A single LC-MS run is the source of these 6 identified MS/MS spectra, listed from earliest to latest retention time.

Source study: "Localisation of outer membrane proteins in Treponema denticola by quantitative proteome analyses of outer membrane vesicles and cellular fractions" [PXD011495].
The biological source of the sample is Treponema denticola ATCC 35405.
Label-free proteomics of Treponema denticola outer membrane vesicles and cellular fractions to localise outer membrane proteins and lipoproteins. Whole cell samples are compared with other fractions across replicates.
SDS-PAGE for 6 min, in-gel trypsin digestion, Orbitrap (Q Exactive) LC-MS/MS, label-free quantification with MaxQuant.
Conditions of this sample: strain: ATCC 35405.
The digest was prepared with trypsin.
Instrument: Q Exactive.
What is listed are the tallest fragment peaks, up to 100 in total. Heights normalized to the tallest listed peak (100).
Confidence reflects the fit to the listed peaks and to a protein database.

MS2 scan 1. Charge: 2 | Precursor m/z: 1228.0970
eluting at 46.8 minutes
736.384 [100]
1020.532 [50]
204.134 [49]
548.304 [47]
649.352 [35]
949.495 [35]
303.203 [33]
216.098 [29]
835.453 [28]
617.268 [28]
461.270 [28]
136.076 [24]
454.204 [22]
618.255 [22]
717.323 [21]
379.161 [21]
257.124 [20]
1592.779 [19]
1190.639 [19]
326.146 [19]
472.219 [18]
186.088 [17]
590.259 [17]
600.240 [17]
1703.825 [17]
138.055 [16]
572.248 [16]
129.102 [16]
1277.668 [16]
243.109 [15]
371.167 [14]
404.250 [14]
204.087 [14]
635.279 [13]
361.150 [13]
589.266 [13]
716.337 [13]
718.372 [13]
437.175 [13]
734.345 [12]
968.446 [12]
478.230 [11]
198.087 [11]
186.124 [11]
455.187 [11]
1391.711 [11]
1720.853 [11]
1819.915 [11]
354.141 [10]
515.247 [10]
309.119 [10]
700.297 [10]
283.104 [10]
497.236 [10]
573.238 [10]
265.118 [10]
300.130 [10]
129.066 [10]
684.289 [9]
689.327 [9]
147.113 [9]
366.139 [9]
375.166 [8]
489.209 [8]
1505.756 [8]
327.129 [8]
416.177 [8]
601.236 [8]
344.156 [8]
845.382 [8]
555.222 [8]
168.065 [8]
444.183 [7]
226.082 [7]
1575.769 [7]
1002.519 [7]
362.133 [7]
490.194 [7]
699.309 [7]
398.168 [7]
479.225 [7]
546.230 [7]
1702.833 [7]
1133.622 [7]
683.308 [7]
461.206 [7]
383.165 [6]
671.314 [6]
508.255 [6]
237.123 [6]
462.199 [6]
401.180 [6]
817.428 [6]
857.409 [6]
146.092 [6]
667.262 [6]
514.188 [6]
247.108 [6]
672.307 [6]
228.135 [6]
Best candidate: AGQNTYVQSNNSGIANVSTSGTVGK as its M+1 isotope
Confidence: 99%
Mods: none
Calculated mass: 2453.1783 Da
Neutral mass: 2454.179 Da (M+1 peak)
Annotation:
mz,ion
736.384,y8
1020.532,y11
204.134,y2
548.304,y6
649.352,y7
949.495,y10
303.203,y3
216.098,internal NT
835.453,y9
617.268,b6-H2O
461.270,y5
136.076,immonium Y
454.204,b5-H2O
618.255,b6-NH3
717.323,b7-NH3
379.161,internal NTY
257.124,b3
1592.779,y17
1190.639,y13
326.146,internal QNT-H2O
472.219,b5
186.088,internal GQ
1703.825,y18-NH3
129.102,y1-H2O
1277.668,y14
243.109,internal QN
371.167,b4
404.250,y4
635.279,b6
361.150,internal NTY-H2O
716.337,b7-H2O
718.372,y8-H2O
734.345,b7
478.230,internal NTYV
198.087,internal NT-H2O
186.124,y2-H2O
455.187,b5-NH3
1391.711,y15
1720.853,y18
1819.915,y19
354.141,b4-NH3
265.118,internal TY
300.130,internal GQN
129.066,b2
147.113,y1
1505.756,y16
344.156,internal QNT
845.382,b8-NH3
444.183,internal QSNN
1575.769,y17-NH3
1002.519,y11-H2O
1702.833,y18-H2O
1133.622,y12
237.123,internal TY-CO
401.180,internal GQNT
247.108,internal TY-H2O
228.135,internal VQ

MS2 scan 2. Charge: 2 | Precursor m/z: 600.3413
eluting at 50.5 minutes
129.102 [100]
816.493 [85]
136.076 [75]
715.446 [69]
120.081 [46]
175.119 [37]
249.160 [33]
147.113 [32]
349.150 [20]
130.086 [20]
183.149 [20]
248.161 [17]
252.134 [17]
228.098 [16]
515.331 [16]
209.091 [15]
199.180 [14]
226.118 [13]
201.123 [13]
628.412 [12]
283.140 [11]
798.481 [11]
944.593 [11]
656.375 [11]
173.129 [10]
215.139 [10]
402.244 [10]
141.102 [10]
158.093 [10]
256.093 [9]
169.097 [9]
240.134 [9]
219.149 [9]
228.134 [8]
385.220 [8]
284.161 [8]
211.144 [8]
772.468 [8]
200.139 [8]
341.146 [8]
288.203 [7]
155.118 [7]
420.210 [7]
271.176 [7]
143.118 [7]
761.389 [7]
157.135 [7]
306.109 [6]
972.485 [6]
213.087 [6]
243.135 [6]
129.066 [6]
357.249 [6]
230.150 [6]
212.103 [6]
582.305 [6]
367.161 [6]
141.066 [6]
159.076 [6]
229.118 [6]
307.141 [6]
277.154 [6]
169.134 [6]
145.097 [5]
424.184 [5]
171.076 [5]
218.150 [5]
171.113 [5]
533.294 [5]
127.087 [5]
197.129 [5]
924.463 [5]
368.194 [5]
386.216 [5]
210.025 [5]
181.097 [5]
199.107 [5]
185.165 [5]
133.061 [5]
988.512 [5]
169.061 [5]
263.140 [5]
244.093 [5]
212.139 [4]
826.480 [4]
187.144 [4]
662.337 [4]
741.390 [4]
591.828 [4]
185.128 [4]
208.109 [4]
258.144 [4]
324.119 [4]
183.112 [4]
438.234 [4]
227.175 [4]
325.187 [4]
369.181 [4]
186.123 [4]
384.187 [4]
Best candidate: (+26)-DNKTSLINLR
Confidence: 85%
Mods: an acetaldehyde adduct on the N-terminus
Calculated mass: 1198.6670 Da
Neutral mass: 1198.668 Da
Annotation:
mz,ion
816.493,y7
715.446,y6
175.119,y1
228.098,a2
515.331,y4
628.412,y5
798.481,y7-H2O
944.593,y8
402.244,y3
158.093,y1-NH3
256.093,b2
385.220,y3-NH3
288.203,y2
271.176,y2-NH3
367.161,b3-NH3
591.828,p-NH3++
384.187,b3

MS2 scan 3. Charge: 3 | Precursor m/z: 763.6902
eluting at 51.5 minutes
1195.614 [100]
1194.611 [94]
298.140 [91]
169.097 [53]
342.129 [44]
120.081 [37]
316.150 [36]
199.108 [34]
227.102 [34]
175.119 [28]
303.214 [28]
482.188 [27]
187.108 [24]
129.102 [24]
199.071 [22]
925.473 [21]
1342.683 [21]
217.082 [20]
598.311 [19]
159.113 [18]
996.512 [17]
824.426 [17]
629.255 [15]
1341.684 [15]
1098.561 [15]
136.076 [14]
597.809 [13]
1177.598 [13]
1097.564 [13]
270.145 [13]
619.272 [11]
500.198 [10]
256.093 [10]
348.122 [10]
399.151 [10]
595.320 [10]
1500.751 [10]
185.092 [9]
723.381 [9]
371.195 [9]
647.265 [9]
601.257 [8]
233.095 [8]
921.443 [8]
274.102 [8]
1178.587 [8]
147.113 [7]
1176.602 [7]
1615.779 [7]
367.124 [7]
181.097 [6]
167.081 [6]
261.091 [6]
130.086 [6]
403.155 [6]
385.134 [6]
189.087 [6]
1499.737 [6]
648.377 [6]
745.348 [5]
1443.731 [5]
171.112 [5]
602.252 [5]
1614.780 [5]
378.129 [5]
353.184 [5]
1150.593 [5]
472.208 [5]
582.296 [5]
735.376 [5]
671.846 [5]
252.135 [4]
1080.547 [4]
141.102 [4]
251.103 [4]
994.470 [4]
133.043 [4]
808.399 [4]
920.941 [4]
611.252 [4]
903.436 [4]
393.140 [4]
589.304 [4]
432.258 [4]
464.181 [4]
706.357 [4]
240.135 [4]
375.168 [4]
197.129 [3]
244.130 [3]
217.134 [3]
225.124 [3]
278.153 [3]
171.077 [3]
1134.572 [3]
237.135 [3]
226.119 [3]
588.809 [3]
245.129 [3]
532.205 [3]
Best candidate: VSEMPEDGTFPTATTQYEKR as its M+2 isotope
Confidence: 99%
Mods: none
Calculated mass: 2286.0474 Da
Neutral mass: 2288.049 Da (M+2 peak)
Annotation:
mz,ion
1195.614,y10 iso1
1194.611,y10
298.140,b3-H2O
169.097,b2-H2O
342.129,internal PED
120.081,immonium F
316.150,b3
199.108,internal PT
227.102,internal PE
175.119,y1
303.214,y2
187.108,b2
199.071,internal SE-H2O
925.473,y7
1342.683,y11 iso1
217.082,internal SE
598.311,y10++ iso1
159.113,a2
996.512,y8
824.426,y6
1341.684,y11
1098.561,y9 iso1
136.076,immonium Y
597.809,y10++
1177.598,y10-H2O iso1
1097.564,y9
270.145,internal PTA
500.198,internal PEDGT
256.093,internal DGT-H2O
348.122,internal SEM
399.151,internal PEDG
595.320,y4
1500.751,y13 iso1
723.381,y5
371.195,internal PTAT
647.265,internal PEDGTF
233.095,internal EM-CO
921.443,y16++ iso1
274.102,internal DGT
1176.602,y10-H2O
1615.779,y14 iso1
181.097,internal PT-H2O
261.091,internal EM
189.087,internal SE-CO
1499.737,y13
171.112,internal PT-CO
1614.780,y14
353.184,y5-H2O++
252.135,internal PTA-H2O
920.941,y16++
432.258,y3
706.357,y5-NH3
217.134,internal FP-CO
588.809,y10-H2O++
245.129,internal FP

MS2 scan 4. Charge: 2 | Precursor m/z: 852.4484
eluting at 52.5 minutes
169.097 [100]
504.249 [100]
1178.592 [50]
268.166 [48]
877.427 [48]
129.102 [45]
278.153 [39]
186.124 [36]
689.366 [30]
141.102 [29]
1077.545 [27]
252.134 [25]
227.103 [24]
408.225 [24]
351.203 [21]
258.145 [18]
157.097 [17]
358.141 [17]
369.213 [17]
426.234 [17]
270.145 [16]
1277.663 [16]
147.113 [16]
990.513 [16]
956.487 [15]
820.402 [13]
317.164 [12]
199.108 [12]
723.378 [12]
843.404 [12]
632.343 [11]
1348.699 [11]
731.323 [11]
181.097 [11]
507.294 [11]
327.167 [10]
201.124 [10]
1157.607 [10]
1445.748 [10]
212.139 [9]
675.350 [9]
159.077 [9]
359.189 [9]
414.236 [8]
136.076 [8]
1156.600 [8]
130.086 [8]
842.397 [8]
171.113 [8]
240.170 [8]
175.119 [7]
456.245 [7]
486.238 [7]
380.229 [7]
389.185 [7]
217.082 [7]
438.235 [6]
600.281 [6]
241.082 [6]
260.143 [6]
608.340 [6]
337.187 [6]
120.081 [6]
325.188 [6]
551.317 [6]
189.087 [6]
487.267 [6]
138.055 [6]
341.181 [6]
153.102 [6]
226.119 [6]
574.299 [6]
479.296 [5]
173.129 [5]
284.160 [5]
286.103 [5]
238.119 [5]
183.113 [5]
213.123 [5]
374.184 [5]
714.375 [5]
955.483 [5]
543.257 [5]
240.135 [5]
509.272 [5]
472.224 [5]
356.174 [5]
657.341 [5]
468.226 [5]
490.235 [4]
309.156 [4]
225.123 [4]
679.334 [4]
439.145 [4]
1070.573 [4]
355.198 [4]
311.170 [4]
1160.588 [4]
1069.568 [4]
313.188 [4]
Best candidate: VGTPAVTSLGMGKPEMK as its M+1 isotope
Confidence: 99%
Mods: none
Calculated mass: 1701.8794 Da
Neutral mass: 1702.882 Da (M+1 peak)
Annotation:
mz,ion
169.097,internal PA
504.249,y4
1178.592,y11
268.166,internal PAV
877.427,y8
129.102,a2
278.153,y2
186.124,internal GK
689.366,y6
141.102,internal PA-CO
1077.545,y10
252.134,internal TPA-H2O
227.103,internal PE
408.225,b5-H2O
258.145,b3
157.097,b2
358.141,internal PEM
369.213,internal TPAV
426.234,b5
270.145,internal TPA
1277.663,y12
147.113,y1
990.513,y9
820.402,y7
317.164,internal MGK
199.108,internal TP
723.378,y14++
632.343,y5
1348.699,y13
181.097,internal TP-H2O
507.294,b6-H2O
327.167,internal GTPA
201.124,internal VT
1445.748,y14
159.077,internal GT
130.086,y1-NH3
171.113,internal AV
456.245,internal PAVTS
486.238,y4-H2O
389.185,y3-H2O
260.143,y2-H2O
608.340,b7-H2O
337.187,b4-H2O
189.087,internal TS
173.129,internal VT-CO
183.113,internal VT-H2O
374.184,internal GMGK
714.375,y14-H2O++
240.135,b3-H2O
355.198,b4
1160.588,y11-H2O

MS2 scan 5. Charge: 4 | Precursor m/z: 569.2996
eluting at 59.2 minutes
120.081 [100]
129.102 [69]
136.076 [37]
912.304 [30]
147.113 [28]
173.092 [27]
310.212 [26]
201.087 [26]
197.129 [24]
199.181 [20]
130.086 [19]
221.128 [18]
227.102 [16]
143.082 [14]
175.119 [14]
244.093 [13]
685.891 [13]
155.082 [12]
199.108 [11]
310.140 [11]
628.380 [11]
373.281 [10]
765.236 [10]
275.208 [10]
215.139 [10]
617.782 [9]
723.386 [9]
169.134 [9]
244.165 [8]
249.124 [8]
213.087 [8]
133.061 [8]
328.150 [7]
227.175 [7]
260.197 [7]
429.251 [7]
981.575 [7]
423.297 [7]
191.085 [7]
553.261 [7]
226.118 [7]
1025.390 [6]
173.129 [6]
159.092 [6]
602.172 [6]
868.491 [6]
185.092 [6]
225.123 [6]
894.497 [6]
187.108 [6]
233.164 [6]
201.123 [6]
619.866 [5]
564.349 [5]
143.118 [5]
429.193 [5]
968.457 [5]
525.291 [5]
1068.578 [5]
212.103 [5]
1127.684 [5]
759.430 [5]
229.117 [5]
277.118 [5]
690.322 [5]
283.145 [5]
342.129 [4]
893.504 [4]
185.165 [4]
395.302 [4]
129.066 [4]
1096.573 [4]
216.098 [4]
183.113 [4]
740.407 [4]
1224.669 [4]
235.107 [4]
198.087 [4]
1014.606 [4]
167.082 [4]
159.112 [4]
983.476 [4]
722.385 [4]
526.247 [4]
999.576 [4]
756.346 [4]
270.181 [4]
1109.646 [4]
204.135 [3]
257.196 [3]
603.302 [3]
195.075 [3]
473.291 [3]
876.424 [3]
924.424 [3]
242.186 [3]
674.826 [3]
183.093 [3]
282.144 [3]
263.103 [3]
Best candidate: AEIDPETFDQLNIRENIKK as its M+1 isotope
Confidence: 99%
Mods: none
Calculated mass: 2272.1699 Da
Neutral mass: 2273.169 Da (M+1 peak)
Annotation:
mz,ion
120.081,immonium F
129.102,y1-H2O
147.113,y1
173.092,a2
201.087,b2
130.086,y1-NH3
685.891,y11++
310.140,internal PET-H2O
628.380,y10++
275.208,y2
328.150,internal PET
619.866,y10-NH3++
564.349,y9++
429.193,b4
1127.684,y9
759.430,y12++
342.129,internal DPE
1014.606,y8
526.247,b5
756.346,b7
257.196,y2-H2O

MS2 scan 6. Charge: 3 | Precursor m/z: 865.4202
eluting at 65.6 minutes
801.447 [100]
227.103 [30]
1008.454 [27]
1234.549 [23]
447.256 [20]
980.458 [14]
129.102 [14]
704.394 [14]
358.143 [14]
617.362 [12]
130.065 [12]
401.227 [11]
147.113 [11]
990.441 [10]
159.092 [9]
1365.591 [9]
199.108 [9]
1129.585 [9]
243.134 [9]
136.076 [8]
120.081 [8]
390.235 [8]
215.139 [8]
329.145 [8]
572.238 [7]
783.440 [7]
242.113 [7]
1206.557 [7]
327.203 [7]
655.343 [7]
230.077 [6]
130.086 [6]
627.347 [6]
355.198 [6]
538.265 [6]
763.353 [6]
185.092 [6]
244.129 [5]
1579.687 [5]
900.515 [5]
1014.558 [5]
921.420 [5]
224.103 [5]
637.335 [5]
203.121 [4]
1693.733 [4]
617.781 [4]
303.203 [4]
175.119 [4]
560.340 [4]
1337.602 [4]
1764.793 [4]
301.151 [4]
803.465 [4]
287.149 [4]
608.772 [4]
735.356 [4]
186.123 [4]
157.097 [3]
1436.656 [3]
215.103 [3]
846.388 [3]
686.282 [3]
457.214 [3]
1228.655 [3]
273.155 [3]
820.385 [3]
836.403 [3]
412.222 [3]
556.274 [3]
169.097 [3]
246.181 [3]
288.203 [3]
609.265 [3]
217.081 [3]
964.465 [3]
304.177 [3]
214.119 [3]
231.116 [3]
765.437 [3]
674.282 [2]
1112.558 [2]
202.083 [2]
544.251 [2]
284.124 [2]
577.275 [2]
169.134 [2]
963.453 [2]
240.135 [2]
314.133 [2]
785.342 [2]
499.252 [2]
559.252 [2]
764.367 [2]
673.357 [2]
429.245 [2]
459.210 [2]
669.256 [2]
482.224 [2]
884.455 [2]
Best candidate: FREGSWTGSPEMVDNVPSGIGSGVK as its M+1 isotope
Confidence: 99%
Mods: none
Calculated mass: 2592.2279 Da
Neutral mass: 2593.239 Da (M+1 peak)
Annotation:
mz,ion
801.447,y9
227.103,internal PE
1008.454,b9
1234.549,b11
447.256,y5
980.458,a9
129.102,y1-H2O
704.394,y8
358.143,internal PEM
617.362,y7
401.227,y9++
147.113,y1
990.441,b9-H2O
159.092,immonium W
1365.591,b12
199.108,internal PE-CO
1129.585,y12
120.081,immonium F
390.235,y4
329.145,internal VDN
572.238,internal PEMVD
783.440,y9-H2O
242.113,internal GSP
1206.557,a11
230.077,internal DN
130.086,y1-NH3
355.198,internal PSGI
763.353,b6
185.092,internal SP
244.129,internal SGV
1579.687,b14
900.515,y10
1014.558,y11
921.420,b8
224.103,internal GSP-H2O
203.121,internal MV-CO
1693.733,b15
617.781,b11++
303.203,y3
560.340,y6
1337.602,a12
301.151,internal GSGV
287.149,b2-NH3
608.772,b11-H2O++
735.356,a6
186.123,internal NV-CO
157.097,internal GV
215.103,internal VD
846.388,b7-H2O
686.282,internal PEMVDN
457.214,internal PEMV
1228.655,y13
412.222,internal PSGIG
246.181,y2
609.265,b11-NH3++
304.177,b2
214.119,internal NV
231.116,internal MV
1112.558,y12-NH3
202.083,internal GSG
544.251,b10-H2O++
577.275,b5
314.133,internal SPE
499.252,internal PSGIGS
429.245,y5-H2O